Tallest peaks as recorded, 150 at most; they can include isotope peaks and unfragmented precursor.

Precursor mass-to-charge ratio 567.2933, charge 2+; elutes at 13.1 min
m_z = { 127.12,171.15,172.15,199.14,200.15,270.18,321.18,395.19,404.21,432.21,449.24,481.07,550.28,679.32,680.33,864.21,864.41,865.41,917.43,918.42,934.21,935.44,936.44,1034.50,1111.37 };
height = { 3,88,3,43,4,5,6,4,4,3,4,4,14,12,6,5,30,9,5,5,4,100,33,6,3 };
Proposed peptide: VVAGQETQSSK, probability 0.99
Calculated monoisotopic mass: 1132.5724 Da | Intensity explained: 94% | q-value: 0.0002 | Protein's organism: Ramazzottius varieornatus | Residues the ladder does not order: G4-Q5, S9-K11
Assignments: 171.15 a2, 172.15 a2 isotope, 199.14 b2, 200.15 b2 isotope, 270.18 b3, 321.18 y3, 395.19 y7-H2O++, 432.21 y4-NH3, 449.24 y4, 550.28 y5, 679.32 y6, 680.33 y6 isotope, 864.41 y8, 865.41 y8 isotope, 917.43 y9-H2O, 918.42 y9-NH3, 935.44 y9, 936.44 y9 isotope, 1034.50 y10

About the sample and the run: Organisms in this study: Ramazzottius varieornatus and Hypsibius exemplaris. Sample details: material: storage cells; treatment: starved 48 h. Proteolysis was carried out with trypsin. Mass spectrometer: Orbitrap Exploris 480. Fragmentation method: HCD.